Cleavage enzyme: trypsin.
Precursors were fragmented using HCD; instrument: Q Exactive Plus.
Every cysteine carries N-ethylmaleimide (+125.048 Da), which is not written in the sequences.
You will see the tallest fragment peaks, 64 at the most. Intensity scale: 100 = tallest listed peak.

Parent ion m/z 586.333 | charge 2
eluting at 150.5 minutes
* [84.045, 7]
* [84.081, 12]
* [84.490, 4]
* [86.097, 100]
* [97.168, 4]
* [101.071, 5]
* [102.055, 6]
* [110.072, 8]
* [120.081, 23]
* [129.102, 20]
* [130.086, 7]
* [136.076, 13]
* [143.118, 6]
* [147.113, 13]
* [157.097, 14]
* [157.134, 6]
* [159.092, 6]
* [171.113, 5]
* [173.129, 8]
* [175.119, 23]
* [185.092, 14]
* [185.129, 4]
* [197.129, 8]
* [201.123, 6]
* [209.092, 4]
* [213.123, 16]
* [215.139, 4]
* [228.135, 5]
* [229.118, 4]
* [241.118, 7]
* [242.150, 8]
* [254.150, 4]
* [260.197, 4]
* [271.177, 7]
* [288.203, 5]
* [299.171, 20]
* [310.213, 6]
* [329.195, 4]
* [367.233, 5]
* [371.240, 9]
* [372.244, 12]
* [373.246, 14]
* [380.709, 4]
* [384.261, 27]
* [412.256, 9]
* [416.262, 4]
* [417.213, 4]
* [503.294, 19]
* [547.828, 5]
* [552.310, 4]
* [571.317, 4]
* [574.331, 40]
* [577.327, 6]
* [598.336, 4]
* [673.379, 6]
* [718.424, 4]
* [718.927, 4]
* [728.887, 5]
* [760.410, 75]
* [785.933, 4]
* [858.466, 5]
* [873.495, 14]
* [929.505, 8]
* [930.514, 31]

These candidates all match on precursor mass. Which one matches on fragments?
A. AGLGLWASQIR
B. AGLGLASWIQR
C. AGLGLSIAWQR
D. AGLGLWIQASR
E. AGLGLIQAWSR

Option A.

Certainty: high
Ions assigned: 84.045: Q-NH3 immonium; 86.097: L/I immonium; 101.071: a2+; 143.118: int GL-CO; 159.092: W immonium; 171.113: int GL; 175.119: y1+; 228.135: int GLG; 242.150: b3+; 271.177: y2-NH3+; 288.203: y2+; 299.171: b4+; 380.709: y6++; 384.261: a5+; 412.256: b5+; 416.262: y3+; 503.294: y4+; 574.331: y5+; 577.327: p-H2O++; 598.336: b6+; 760.410: y6+; 873.495: y7+; 930.514: y8+